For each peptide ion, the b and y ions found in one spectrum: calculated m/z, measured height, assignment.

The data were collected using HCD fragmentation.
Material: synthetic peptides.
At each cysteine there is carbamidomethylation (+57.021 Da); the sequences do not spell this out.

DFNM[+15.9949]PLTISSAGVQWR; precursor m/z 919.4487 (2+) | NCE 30
{175.119, 87} = y1 / {263.103, 150} = b2 / {361.198, 73} = y2 / {377.146, 552} = b3
{489.257, 151} = y3 / {524.181, 450} = b4 / {588.325, 24} = y4 / {621.234, 18} = b5
{645.347, 167} = y5 / {657.862, 98} = y12++ / {716.384, 113} = y6 / {731.380, 26} = y13++
{734.318, 22} = b6 / {803.416, 210} = y7 / {835.365, 28} = b7 / {890.448, 856} = y8
{948.450, 21} = b8 / {1003.532, 390} = y9 / {1104.580, 458} = y10 / {1217.664, 80} = y11
{1314.716, 999} = y12 / {1461.752, 21} = y13

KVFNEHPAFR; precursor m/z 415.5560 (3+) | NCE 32
{175.119, 142} = y1 / {228.171, 15} = b2 / {245.642, 195} = y4++ / {314.172, 83} = y5++
{322.187, 79} = y2 / {375.239, 4} = b3 / {378.195, 12} = b6++ / {378.693, 27} = y6++
{393.224, 177} = y3 / {435.714, 91} = y7++ / {462.240, 10} = b8++ / {489.282, 5} = b4
{490.277, 999} = y4 / {509.249, 202} = y8++ / {558.783, 74} = y9++ / {618.325, 38} = b5
{627.336, 160} = y5 / {755.383, 20} = b6 / {756.379, 80} = y6 / {870.422, 109} = y7
{1017.490, 16} = y8

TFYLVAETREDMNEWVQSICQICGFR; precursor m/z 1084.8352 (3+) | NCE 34
{175.119, 375} = y1 / {249.123, 748} = b2 / {322.187, 56} = y2 / {379.209, 313} = y3
{412.187, 770} = b3 / {525.271, 228} = b4 / {539.240, 545} = y4 / {624.339, 58} = b5
{652.324, 285} = y5 / {695.376, 56} = b6 / {780.382, 252} = y6 / {850.385, 85} = b14++
{940.413, 999} = y7 / {943.425, 97} = b15++ / {1053.497, 319} = y8 / {1140.529, 683} = y9
{1268.587, 773} = y10 / {1315.083, 154} = y21++ / {1325.637, 119} = b11 / {1364.617, 116} = y22++
{1367.656, 326} = y11 / {1456.678, 96} = b12 / {1553.735, 91} = y12 / {1570.721, 66} = b13
{1699.763, 350} = b14

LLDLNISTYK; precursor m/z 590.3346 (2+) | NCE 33
{147.113, 447} = y1 / {227.175, 719} = b2 / {310.176, 131} = y2 / {342.202, 413} = b3
{411.224, 172} = y3 / {455.286, 35} = b4 / {477.251, 71} = y8++ / {498.256, 346} = y4
{611.340, 177} = y5 / {725.383, 306} = y6 / {838.467, 220} = y7 / {953.494, 999} = y8
{1066.578, 236} = y9

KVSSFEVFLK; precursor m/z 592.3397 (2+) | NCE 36
{147.113, 396} = y1 / {228.171, 135} = b2 / {260.197, 320} = y2 / {315.203, 50} = b3
{407.265, 522} = y3 / {506.334, 237} = y4 / {549.303, 18} = b5 / {635.376, 87} = y5
{678.346, 177} = b6 / {777.414, 238} = b7 / {782.445, 117} = y6 / {869.477, 132} = y7
{924.483, 170} = b8 / {956.509, 999} = y8 / {1037.567, 54} = b9 / {1055.577, 296} = y9

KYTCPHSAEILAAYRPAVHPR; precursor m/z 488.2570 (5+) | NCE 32
{136.589, 7} = y2++ / {137.082, 23} = y3+++ / {175.119, 188} = y1 / {205.119, 33} = y3++
{272.172, 271} = y2 / {292.134, 6} = b7+++ / {292.166, 20} = b2 / {338.698, 24} = y6++
{356.202, 16} = y9+++ / {379.881, 40} = y10+++ / {393.213, 17} = b3 / {394.181, 42} = b6++
{409.231, 60} = y3 / {417.575, 10} = y11+++ / {437.697, 52} = b7++ / {473.216, 63} = b8++
{498.280, 112} = y8++ / {498.284, 112} = y13+++ / {533.799, 451} = y9++ / {537.737, 422} = b9++
{569.317, 999} = y10++ / {594.279, 130} = b10++ / {596.660, 55} = y16+++ / {625.859, 272} = y11++
{629.011, 41} = y17+++ / {643.993, 12} = b17+++ / {650.821, 19} = b11++ / {676.389, 79} = y6
{677.016, 14} = b18+++ / {682.401, 60} = y12++ / {716.037, 20} = y19+++ / {746.923, 42} = y13++
{782.441, 19} = y14++ / {787.356, 14} = b6 / {825.957, 42} = y15++ / {894.487, 12} = y16++
{943.013, 19} = y17++ / {1074.467, 18} = b9